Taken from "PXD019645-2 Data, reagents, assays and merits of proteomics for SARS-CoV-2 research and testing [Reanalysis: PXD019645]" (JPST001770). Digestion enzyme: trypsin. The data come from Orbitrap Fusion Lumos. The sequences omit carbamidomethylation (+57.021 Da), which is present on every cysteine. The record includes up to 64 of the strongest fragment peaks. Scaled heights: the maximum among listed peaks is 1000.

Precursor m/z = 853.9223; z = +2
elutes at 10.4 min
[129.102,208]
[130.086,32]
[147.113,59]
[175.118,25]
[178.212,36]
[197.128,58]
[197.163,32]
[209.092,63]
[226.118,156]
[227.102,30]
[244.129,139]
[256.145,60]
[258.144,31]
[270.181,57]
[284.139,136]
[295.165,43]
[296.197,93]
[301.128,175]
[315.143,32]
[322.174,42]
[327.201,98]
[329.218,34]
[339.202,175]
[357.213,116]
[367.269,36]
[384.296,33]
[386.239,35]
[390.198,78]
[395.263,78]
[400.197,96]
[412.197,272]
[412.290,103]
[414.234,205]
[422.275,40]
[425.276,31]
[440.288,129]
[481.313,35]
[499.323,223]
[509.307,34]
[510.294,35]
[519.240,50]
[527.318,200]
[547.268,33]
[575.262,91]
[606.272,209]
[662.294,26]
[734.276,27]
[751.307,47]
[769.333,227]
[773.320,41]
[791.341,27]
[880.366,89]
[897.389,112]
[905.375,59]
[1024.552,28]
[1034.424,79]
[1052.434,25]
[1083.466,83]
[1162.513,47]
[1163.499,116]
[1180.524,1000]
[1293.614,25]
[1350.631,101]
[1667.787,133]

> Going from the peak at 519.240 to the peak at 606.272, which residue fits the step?
The residue matching the gap of 87.032 is serine (S), residue mass 87.032.

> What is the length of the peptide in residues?
Residue count: 14.

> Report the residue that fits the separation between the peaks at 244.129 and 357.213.
The step is 113.084; leucine or isoleucine (L/I) has residue mass 113.084 and matches it.

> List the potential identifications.
DKLGIPWQYSENEK
Match confidence: 99%

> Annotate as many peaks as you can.
y1-H2O 129.102
y1-NH3 130.086
y1 147.113
b2-H2O 226.118
b2-NH3 227.102
b2 244.129
internal-PW-CO 256.145
y2-H2O 258.144
internal-PW 284.139
internal-WQ 315.143
a3 329.218
b3-H2O 339.202
b3 357.213
a4 386.239
y3 390.198
internal-PWQ 412.197
internal-KLGI 412.290
b4 414.234
a5 499.323
b5-H2O 509.307
b5-NH3 510.294
y4 519.240
b5 527.318
internal-PWQY 575.262
y5 606.272
internal-PWQYS 662.294
y6 769.333
y7-NH3 880.366
y7 897.389
y8 1083.466
y9-H2O 1162.513
y9-NH3 1163.499
y9 1180.524
y10 1293.614
y11 1350.631

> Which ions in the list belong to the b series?
b2, b3, b4 and b5.

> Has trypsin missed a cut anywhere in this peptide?
Number missed: 1, directly after K2.

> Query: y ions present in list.
y1, y3, y4, y5, y6, y7, y8, y9, y10 and y11.

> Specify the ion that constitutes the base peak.
m/z 1180.524 represents y9, namely the last 9 residues (PWQYSENEK), charge 1+.